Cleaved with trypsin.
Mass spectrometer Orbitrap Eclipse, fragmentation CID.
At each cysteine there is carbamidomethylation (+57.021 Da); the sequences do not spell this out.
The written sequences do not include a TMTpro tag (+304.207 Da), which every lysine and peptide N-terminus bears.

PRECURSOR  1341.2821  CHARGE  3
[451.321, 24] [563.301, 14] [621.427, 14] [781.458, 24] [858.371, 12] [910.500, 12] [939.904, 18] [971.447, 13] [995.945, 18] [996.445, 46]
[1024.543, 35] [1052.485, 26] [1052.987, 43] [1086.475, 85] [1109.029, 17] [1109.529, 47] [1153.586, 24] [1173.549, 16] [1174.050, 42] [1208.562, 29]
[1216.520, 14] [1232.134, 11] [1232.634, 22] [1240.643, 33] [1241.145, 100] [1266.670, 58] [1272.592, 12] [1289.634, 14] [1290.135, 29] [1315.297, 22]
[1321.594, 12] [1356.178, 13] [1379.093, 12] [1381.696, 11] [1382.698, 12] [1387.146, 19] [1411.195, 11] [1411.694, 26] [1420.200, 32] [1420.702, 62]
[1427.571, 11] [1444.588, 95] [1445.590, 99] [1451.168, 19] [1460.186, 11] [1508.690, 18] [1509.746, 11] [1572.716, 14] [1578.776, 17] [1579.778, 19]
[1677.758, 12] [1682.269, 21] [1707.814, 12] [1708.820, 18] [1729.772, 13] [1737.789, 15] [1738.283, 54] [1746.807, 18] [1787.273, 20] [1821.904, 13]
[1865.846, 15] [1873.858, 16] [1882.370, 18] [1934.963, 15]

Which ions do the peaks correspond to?
y1: 451.321
y3: 621.427
y4: 781.458
y5: 910.500
y6: 1024.543
y7: 1153.586
y8: 1266.670
y9: 1381.696
y10: 1509.746
y18 2+: 1289.634
b2: 563.301
b5: 971.447
b6: 1086.475
b9: 1444.588
b13 2+: 995.945
b14 2+: 1052.485
b15 2+: 1109.029
b16 2+: 1173.549
y11-H3PO4: 1578.776
y12-H3PO4: 1707.814
y18-H3PO4 2+: 1240.643
y21-NH3 2+: 1460.186
b9-NH3: 1427.571
b14 2+ isotope: 1052.987
b16 2+ isotope: 1174.050
y18 2+ isotope: 1290.135
y9 isotope: 1382.698
b9 isotope: 1445.590
y11-H3PO4 isotope: 1579.778
y12-H3PO4 isotope: 1708.820

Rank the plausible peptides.
EEMNYDENDNRYILLES[+79.9663]QDIENECGLK, probability 0.99

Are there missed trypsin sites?
It contains 1, located after R11.

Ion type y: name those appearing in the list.
y1, y3, y4, y5, y6, y7, y8, y9, y10 and y18.